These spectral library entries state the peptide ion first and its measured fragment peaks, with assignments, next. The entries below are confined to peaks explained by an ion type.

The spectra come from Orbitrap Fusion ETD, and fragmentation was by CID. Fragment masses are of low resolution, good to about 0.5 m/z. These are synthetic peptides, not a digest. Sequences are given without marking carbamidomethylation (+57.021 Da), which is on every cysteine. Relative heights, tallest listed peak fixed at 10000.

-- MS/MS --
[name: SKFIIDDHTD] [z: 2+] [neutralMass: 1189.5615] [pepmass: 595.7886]
#peak_mz;rel_int;label
216.09;1796;b2
235.13;707;y2
345.28;688;b3-H2O
354.11;513;y3-H2O
363.21;1337;b3
372.17;569;y3
469.21;933;y4-H2O
476.27;2111;b4
487.23;1714;y4
529.24;2603;b9++
552.26;1537;y9++
572.41;522;b5-NH3
586.69;10000;precursor-H2O++
589.44;1870;b5
602.22;567;y5
697.31;656;y6-H2O
704.46;1714;b6
715.31;3411;y6
716.25;669;y6 13C
819.53;741;b7
828.39;3245;y7
829.43;646;y7 13C
956.45;919;b8
957.42;1259;y8-H2O
975.45;6152;y8
976.48;1561;y8 13C
Confidence: confident